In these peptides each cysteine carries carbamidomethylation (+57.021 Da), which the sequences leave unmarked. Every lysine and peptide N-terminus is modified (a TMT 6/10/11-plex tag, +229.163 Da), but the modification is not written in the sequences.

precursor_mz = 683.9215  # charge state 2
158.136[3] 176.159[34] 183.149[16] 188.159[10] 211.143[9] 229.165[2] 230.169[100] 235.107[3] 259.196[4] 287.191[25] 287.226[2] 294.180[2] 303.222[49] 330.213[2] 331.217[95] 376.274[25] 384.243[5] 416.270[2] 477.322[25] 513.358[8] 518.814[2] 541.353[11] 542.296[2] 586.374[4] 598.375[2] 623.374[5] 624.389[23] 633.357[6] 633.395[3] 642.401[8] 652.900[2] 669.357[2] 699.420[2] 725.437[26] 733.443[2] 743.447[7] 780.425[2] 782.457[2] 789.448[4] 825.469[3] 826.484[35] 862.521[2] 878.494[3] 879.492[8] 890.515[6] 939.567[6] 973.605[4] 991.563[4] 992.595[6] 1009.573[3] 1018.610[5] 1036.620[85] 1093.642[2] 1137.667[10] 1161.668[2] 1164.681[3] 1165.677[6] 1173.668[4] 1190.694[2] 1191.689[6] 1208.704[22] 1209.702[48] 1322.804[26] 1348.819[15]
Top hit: TPITTFTK
Assignment confidence: almost certain, 99%
Molecular formula: C58[13C]8H109N11[15N]2O17; Share of listed intensity explained: 64%; Cleavages seen: 7 of 7; Taxon: Nematostella vectensis; Stretches of unproven order: none
Explained peaks: {"376.274": "y1", "477.322": "y2", "624.389": "y3", "725.437": "y4", "826.484": "y5", "939.567": "y6", "1036.620": "y7", "518.814": "y7(2+)", "331.217": "b1", "541.353": "b3", "642.401": "b4", "743.447": "b5", "890.515": "b6", "991.563": "b7", "1018.610": "y7-H2O", "303.222": "a1", "513.358": "a3", "862.521": "a6", "183.149": "int. PI-CO", "211.143": "int. PI", "230.169": "cleaved tag"}

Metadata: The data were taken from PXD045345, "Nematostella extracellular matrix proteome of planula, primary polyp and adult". Organism of origin: Nematostella vectensis. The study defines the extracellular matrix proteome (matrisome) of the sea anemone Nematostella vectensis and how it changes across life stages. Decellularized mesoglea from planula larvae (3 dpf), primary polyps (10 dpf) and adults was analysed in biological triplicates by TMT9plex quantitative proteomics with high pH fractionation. The peptides come from proteins digested with trypsin. Spectra from Q Exactive.